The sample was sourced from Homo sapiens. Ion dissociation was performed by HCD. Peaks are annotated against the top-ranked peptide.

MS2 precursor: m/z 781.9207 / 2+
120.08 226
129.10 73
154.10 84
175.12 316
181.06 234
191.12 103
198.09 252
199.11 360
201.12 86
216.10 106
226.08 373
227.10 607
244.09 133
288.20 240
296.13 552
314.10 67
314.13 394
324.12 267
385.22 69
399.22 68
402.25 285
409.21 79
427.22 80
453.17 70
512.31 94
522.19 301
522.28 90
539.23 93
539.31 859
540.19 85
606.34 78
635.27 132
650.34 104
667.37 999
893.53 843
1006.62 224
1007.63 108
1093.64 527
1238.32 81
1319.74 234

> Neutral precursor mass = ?
By the relation M = (m/z − 1.00728) × 2, M is 1561.827 Da.

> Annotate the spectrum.
175.12 → y(1) +R
288.20 → y(2) +L
402.25 → y(3) +N
539.31 → y(4) +H
667.37 → y(5) +Q
893.53 → y(7) +LL
1006.62 → y(8) +L
1093.64 → y(9) +S
1319.74 → y(11) +PE
244.09 → b(2) +QD
385.22 → y(3)-NH3
522.28 → y(4)-NH3
650.34 → y(5)-NH3
226.08 → b(2)-H2O
324.12 → b(3)-NH3
453.17 → b(4)-NH3
540.19 → b(5)-NH3
216.10 → a(2)
199.11 → internal PE-CO
201.12 → internal SL
227.10 → internal PE
296.13 → internal PES-H2O
314.13 → internal PES
427.22 → internal PESL

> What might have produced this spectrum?
QDPESLLLQHNLR, probability 99%